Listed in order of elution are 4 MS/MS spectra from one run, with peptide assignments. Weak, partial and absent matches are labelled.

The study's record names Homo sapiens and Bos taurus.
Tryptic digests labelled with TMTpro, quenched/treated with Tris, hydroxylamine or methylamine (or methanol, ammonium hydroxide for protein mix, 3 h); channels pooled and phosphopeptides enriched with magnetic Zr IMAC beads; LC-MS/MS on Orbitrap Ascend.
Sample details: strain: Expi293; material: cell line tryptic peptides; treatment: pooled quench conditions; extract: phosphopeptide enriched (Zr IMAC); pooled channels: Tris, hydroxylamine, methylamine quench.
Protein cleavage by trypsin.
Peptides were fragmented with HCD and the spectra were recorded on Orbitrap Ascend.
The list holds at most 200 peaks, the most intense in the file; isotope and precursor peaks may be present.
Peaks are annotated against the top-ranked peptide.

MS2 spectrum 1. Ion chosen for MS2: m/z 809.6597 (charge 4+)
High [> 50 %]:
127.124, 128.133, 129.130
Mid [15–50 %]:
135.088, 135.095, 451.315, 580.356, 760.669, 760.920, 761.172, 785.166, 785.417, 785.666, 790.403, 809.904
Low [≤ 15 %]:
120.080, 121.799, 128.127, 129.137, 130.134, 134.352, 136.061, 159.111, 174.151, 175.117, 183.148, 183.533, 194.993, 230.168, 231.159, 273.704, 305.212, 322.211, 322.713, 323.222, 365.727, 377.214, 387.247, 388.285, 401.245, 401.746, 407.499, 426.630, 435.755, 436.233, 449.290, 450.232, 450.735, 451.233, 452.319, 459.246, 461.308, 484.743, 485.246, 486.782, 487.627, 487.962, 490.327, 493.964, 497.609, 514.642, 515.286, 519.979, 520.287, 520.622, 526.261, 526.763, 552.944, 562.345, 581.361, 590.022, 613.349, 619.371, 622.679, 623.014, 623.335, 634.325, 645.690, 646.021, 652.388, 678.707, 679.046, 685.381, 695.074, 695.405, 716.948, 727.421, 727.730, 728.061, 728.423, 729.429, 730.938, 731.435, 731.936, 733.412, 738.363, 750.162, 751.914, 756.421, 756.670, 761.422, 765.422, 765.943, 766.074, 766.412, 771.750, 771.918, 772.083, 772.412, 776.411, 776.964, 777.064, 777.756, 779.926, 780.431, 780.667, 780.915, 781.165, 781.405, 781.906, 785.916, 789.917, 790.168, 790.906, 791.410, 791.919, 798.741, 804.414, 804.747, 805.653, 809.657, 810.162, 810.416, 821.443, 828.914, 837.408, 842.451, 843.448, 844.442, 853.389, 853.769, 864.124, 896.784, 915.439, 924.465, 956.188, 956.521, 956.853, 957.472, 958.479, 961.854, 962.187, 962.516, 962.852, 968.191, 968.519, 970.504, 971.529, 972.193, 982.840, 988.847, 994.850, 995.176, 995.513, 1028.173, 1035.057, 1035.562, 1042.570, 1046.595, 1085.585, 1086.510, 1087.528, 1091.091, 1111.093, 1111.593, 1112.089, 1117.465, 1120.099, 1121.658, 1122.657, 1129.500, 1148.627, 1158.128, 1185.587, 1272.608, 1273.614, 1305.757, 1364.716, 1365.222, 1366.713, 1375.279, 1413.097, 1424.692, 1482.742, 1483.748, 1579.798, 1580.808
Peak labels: 451.32 -> y1, 580.36 -> y2, 727.42 -> y3, 842.45 -> y4, 957.47 -> y5, 1086.51 -> y6, 1185.59 -> y7, 1272.61 -> y8, 1482.74 -> y10, 1579.80 -> y11, 790.40 -> y11 2+, 1035.06 -> y13 2+, 1085.59 -> y14 2+, 461.31 -> b1, 231.16 -> b1 2+, 450.23 -> b5 2+, 828.91 -> b9 2+, 552.94 -> b9 3+, 562.35 -> y2-H2O, 781.41 -> y11-H2O 2+, 1120.10 -> y15-H3PO4 2+, 322.21 -> b3-H3PO4 2+, 365.73 -> b4-H3PO4 2+, 401.25 -> b5-H3PO4 2+, 484.74 -> b6-H3PO4 2+, 779.93 -> b9-H3PO4 2+, 1091.09 -> b15-H3PO4 2+, 785.17 -> p-H3PO4 4+, 809.66 -> p 4+, 623.34 -> internal PPLSVE, 120.08 -> immonium F, 305.21 -> cleaved tag, 127.12 -> reporter ion, 128.13 -> reporter ion, 128.13 -> reporter ion, 129.13 -> reporter ion, 129.14 -> reporter ion, 130.13 -> reporter ion, 322.71 -> b3-H3PO4 2+ 13C, 401.75 -> b5-H3PO4 2+ 13C, 450.74 -> b5 2+ 13C, 451.23 -> b5 2+ 13C2, 452.32 -> y1 13C, 485.25 -> b6-H3PO4 2+ 13C, 581.36 -> y2 13C, 728.42 -> y3 13C, 729.43 -> y3 13C2, 780.43 -> b9-H3PO4 2+ 13C, 781.91 -> y11-H2O 2+ 13C, 785.42 -> p-H3PO4 4+ 13C, 785.67 -> p-H3PO4 4+ 13C2, 785.92 -> p-H3PO4 4+ 13C3, 790.91 -> y11 2+ 13C, 791.41 -> y11 2+ 13C2, 809.90 -> p 4+ 13C, 810.16 -> p 4+ 13C2, 810.42 -> p 4+ 13C3, 843.45 -> y4 13C, 958.48 -> y5 13C, 1035.56 -> y13 2+ 13C, 1273.61 -> y8 13C, 1483.75 -> y10 13C, 1580.81 -> y11 13C
Possible peptides:
#1 (tmtpro)-RLS(ph)SAS(ph)TGK(tmtpro)PPLSVEDDFEK(tmtpro) (confidence 0.95)
Modifications: a TMTpro tag on the N-terminus, phosphorylation on S3, phosphorylation on S6, a TMTpro tag on K9 and a TMTpro tag on K20
Precursor neutral mass: 3234.610 Da

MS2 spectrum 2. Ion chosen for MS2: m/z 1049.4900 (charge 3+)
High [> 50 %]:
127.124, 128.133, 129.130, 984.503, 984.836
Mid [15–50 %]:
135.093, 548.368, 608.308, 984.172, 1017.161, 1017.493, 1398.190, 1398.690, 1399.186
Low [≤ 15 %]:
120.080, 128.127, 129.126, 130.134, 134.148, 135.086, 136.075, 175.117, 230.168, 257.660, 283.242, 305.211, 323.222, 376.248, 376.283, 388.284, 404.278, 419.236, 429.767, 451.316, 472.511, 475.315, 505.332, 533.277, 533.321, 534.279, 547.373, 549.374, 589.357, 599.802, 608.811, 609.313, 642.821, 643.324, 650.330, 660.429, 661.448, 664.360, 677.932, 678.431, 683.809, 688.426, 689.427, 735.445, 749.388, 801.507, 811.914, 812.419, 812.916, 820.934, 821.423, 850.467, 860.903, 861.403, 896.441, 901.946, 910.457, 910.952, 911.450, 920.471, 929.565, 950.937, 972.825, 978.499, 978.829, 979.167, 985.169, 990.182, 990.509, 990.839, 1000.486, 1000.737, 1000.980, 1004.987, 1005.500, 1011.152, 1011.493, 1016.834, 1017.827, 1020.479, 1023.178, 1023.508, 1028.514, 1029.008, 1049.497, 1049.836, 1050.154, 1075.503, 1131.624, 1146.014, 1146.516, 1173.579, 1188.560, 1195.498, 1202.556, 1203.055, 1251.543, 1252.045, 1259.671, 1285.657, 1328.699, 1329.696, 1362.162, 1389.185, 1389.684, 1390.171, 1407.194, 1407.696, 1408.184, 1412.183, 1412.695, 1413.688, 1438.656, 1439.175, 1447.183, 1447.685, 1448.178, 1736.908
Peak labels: 175.12 -> y1, 419.24 -> y3, 533.28 -> y4, 608.31 -> y10 2+, 860.90 -> y14 2+, 475.32 -> b2, 589.36 -> b3, 688.43 -> b4, 801.51 -> b5, 929.57 -> b7, 1131.62 -> b9, 1259.67 -> b10, 642.82 -> y11-H3PO4 2+, 811.91 -> y14-H3PO4 2+, 1328.70 -> b11-H3PO4, 660.43 -> a4, 1016.83 -> p-H3PO4 3+, 1049.50 -> p 3+, 120.08 -> immonium F, 305.21 -> cleaved tag, 127.12 -> reporter ion, 128.13 -> reporter ion, 128.13 -> reporter ion, 129.13 -> reporter ion, 129.13 -> reporter ion, 130.13 -> reporter ion, 134.15 -> reporter ion, 534.28 -> y4 13C, 608.81 -> y10 2+ 13C, 609.31 -> y10 2+ 13C2, 643.32 -> y11-H3PO4 2+ 13C, 689.43 -> b4 13C, 812.42 -> y14-H3PO4 2+ 13C, 812.92 -> y14-H3PO4 2+ 13C2, 861.40 -> y14 2+ 13C, 1049.84 -> p 3+ 13C, 1329.70 -> b11-H3PO4 13C
Possible peptides:
#1 (tmtpro)-GLNVIGASDQS(ph)PLQS(ph)PSNLRDNPFR (confidence 0.98)
Modifications: a TMTpro tag on the N-terminus, phosphorylation on S11 and phosphorylation on S15
From protein: Pleckstrin homology domain-containing family A member 5 (PLEKHA5, Q9HAU0)
Taxon: Homo sapiens
Precursor neutral mass: 3145.448 Da

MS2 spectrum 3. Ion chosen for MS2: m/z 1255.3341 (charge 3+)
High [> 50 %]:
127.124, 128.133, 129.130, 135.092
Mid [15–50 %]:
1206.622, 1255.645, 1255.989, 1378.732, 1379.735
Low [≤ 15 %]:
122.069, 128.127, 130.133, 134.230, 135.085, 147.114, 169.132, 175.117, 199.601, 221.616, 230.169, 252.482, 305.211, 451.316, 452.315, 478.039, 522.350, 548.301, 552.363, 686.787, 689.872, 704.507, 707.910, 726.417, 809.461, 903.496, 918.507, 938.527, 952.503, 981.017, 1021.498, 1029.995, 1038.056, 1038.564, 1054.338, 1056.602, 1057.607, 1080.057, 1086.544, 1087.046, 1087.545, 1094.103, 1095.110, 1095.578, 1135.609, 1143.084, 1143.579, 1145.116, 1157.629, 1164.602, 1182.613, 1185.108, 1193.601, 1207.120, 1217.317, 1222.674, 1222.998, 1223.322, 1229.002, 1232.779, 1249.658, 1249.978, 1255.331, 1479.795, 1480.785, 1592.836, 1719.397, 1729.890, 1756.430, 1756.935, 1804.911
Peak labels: 451.32 -> y1, 552.36 -> y2, 809.46 -> y4, 1095.58 -> y7, 1182.61 -> y8, 1378.73 -> y10, 689.87 -> y10 2+, 1479.80 -> y11, 938.53 -> y15 2+, 548.30 -> b3, 1030.00 -> b17 2+, 1086.54 -> b18 2+, 1143.08 -> b19 2+, 1193.60 -> b20 2+, 1164.60 -> y8-H2O, 1056.60 -> b8-H3PO4, 952.50 -> b16-H3PO4 2+, 981.02 -> b17-H3PO4 2+, 1021.50 -> b17-NH3 2+, 1094.10 -> b19-H3PO4 2+, 1185.11 -> b20-NH3 2+, 1222.67 -> p-H3PO4 3+, 1249.66 -> p-NH3 3+, 305.21 -> cleaved tag, 127.12 -> reporter ion, 128.13 -> reporter ion, 128.13 -> reporter ion, 129.13 -> reporter ion, 130.13 -> reporter ion, 452.32 -> y1 13C, 1057.61 -> b8-H3PO4 13C, 1087.05 -> b18 2+ 13C, 1087.55 -> b18 2+ 13C2, 1143.58 -> b19 2+ 13C, 1223.00 -> p-H3PO4 3+ 13C, 1379.74 -> y10 13C
Possible peptides:
#1 (tmtpro)-GADILRGS(ph)PSYTQASLGLLTPVSGTQEQTK(tmtpro) (confidence 0.65)
#2 (tmtpro)-GADILRGSPSYTQAS(ph)LGLLTPVSGTQEQTK(tmtpro) (confidence 0.15)
#3 (tmtpro)-GADILRGSPS(ph)YTQASLGLLTPVSGTQEQTK(tmtpro) (confidence 0.05)
These differ only in where the modification sits.
From protein: Zinc finger transcription factor Trps1 (TRPS1, Q9UHF7)
Taxon: Homo sapiens
Precursor neutral mass: 3762.980 Da

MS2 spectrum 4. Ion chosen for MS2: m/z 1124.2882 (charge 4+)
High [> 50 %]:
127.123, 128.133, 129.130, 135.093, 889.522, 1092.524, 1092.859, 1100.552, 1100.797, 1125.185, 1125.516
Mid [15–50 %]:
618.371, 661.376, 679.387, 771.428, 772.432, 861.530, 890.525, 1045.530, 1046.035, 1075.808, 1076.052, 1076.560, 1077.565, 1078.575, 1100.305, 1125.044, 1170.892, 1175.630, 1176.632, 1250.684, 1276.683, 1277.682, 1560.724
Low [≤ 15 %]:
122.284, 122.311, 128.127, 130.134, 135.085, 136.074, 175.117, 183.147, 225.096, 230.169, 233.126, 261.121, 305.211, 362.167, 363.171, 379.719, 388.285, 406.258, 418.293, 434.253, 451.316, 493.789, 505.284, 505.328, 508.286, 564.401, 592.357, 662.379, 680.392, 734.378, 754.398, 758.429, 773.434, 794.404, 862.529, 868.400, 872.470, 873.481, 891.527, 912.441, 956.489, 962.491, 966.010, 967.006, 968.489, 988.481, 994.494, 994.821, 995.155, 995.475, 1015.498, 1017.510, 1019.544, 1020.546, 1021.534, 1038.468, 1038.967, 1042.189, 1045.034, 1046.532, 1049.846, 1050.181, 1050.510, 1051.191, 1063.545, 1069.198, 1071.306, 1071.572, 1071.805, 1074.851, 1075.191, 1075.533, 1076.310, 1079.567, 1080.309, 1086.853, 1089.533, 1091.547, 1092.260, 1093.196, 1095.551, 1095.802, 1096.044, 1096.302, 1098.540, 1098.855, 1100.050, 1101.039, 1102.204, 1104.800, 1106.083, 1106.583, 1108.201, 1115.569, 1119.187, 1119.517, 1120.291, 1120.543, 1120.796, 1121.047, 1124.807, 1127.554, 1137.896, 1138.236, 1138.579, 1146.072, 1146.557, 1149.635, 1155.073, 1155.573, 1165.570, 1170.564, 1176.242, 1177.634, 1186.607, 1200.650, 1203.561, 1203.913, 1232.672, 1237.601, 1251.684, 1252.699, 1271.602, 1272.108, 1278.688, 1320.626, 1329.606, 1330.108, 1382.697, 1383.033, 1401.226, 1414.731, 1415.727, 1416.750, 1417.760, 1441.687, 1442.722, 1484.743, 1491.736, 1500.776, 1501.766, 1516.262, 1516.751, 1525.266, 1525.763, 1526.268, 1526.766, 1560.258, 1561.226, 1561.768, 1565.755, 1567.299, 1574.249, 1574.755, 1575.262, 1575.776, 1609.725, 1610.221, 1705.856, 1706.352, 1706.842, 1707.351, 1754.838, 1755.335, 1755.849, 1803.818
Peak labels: 175.12 -> y1, 771.43 -> y7, 872.47 -> y8, 1019.54 -> y9, 1175.63 -> y11, 1276.68 -> y12, 1500.78 -> y14, 1045.03 -> y20 2+, 406.26 -> b1, 505.33 -> b2, 592.36 -> b3, 679.39 -> b4, 889.52 -> b6, 1149.64 -> b8, 1250.68 -> b9, 1203.56 -> b19 2+, 754.40 -> y7-NH3, 661.38 -> b4-H2O, 758.43 -> b5-H2O, 1232.67 -> b9-H2O, 1416.75 -> b11-H3PO4, 966.01 -> b16-H3PO4 2+, 861.53 -> a6, 362.17 -> internal PYT, 136.07 -> immonium Y, 305.21 -> cleaved tag, 127.12 -> reporter ion, 128.13 -> reporter ion, 128.13 -> reporter ion, 129.13 -> reporter ion, 130.13 -> reporter ion, 363.17 -> internal PYT 13C, 662.38 -> b4-H2O 13C, 680.39 -> b4 13C, 772.43 -> y7 13C, 773.43 -> y7 13C2, 862.53 -> a6 13C, 873.48 -> y8 13C, 890.53 -> b6 13C, 891.53 -> b6 13C2, 1020.55 -> y9 13C, 1176.63 -> y11 13C, 1177.63 -> y11 13C2, 1251.68 -> b9 13C, 1277.68 -> y12 13C, 1278.69 -> y12 13C2, 1417.76 -> b11-H3PO4 13C
Possible peptides:
#1 (tmtpro)-TVSSPIPYTPS(ph)PSSSRPIS(ph)PGLSYASHTVGFTPPTSLTR (confidence 0.35)
#2 (tmtpro)-TVSSPIPYTPS(ph)PS(ph)SSRPISPGLSYASHTVGFTPPTSLTR (confidence 0.05)
#3 (tmtpro)-TVSSPIPYTPS(ph)PSSSRPISPGLSYAS(ph)HTVGFTPPTSLTR (confidence 0.05)
#4 (tmtpro)-TVSSPIPYTPS(ph)PSSS(ph)RPISPGLSYASHTVGFTPPTSLTR (confidence 0.05)
These differ only in where the modification sits.
Precursor neutral mass: 4493.124 Da